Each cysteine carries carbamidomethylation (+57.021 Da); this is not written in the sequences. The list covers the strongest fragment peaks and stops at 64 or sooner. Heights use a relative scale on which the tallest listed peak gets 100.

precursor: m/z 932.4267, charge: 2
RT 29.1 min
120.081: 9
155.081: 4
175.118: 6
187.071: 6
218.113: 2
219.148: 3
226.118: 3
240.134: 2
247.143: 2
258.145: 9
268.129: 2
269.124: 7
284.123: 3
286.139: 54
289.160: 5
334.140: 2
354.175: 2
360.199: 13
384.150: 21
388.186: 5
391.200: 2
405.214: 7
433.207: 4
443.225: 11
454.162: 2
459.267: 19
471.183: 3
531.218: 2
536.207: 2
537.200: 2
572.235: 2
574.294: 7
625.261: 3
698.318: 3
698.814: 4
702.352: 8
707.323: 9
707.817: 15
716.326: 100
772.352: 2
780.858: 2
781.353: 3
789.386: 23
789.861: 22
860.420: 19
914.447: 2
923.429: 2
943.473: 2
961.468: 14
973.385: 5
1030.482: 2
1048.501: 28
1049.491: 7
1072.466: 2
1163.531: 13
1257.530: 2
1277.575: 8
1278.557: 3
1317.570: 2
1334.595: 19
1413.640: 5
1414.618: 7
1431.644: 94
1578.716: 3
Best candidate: ADVFPGNDSTASQDVANR (0.99)
PTMs: none
Formula: C76H118N24O31
Theoretical neutral mass: 1862.8395 Da
Order not fixed by the main ion series: A1-D2
Annotated peaks:
immonium F	120.081
int PG	155.081
y1	175.118
b2	187.071
int VF-CO	219.148
int VF	247.143
a3	258.145
b3-H2O	268.129
int PGN	269.124
b3	286.139
y2	289.160
y3	360.199
int PGND	384.150
a4	405.214
b4	433.207
y4	459.267
int PGNDS	471.183
int PGNDST	572.235
y5	574.294
y6	702.352
y14-H2O(2+)	707.323
y14-NH3(2+)	707.817
y14(2+)	716.326
y7-NH3	772.352
y15-H2O(2+)	780.858
y15-NH3(2+)	781.353
y7	789.386
y15(2+)	789.861
y8	860.420
prec-H2O(2+)	923.429
y9	961.468
y10-H2O	1030.482
y10	1048.501
y11	1163.531
y12	1277.575
y13-NH3	1317.570
y13	1334.595
y14-H2O	1413.640
y14-NH3	1414.618
y14	1431.644
y15	1578.716

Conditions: Experimental condition: run type: standard. Fragment ions were generated by HCD. Sample: chemically synthesised peptides.